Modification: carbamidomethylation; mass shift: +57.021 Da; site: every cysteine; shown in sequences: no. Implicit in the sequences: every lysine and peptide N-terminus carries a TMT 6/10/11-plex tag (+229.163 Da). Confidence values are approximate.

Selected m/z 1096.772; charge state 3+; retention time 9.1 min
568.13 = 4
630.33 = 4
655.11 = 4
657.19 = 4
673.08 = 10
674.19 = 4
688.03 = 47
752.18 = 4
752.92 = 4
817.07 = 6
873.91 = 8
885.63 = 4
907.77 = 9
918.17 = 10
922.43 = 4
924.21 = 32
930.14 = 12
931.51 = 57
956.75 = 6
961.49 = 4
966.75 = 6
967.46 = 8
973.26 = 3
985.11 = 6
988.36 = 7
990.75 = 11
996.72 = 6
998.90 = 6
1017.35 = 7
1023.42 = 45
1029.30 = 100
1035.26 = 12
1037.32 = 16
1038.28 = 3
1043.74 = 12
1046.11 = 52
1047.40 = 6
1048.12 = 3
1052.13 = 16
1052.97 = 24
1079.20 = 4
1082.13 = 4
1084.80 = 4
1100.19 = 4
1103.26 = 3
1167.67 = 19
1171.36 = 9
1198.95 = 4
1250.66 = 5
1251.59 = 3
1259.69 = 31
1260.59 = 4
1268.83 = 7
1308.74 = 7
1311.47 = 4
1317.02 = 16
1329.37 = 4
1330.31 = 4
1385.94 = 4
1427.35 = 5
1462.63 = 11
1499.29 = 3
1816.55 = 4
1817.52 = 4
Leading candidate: EEKREEDEENDNDNESDHDEADS(+79.97)
P(correct): 55%
Other possibilities: EEKREEDEENDNDNES(+79.97)DHDEADS - 40%
Protein match: Chromatin accessibility complex protein 1 (CHRAC1, Q9NRG0)
Protein positions: 109-131
Species: Homo sapiens
Observed mass: 3287.294 Da
Annotation (first sequence): b6^2 630.33, y6-98 655.11, y11^2 657.19, b7^2 688.03, b9^2 817.07, b10^2 873.91, b19^3 930.14, b11^2 931.51, b22^3 1035.26, b13^2 1046.11, b14^2 1103.26, b15^2 1167.67, b6 1259.69, b6 isotope 1260.59, b17^2 1268.83, y12-98 1329.37, y12-98 isotope 1330.31, y12 1427.35, y16-98 1816.55, y16-98 isotope 1817.52

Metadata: Taxonomy: Homo sapiens. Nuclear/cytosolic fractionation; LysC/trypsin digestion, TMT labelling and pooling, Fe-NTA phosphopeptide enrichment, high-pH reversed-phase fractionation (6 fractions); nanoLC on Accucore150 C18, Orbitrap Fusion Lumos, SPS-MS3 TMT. Conditions of this sample: strain: HEK293T; material: cells; extract: phosphopeptide enrichment (Fe-NTA); fraction: 1. Digested with trypsin. Mass spectrometer: Orbitrap Fusion Lumos. Fragmentation method: CID. Fragment m/z values are accurate only to about 0.5.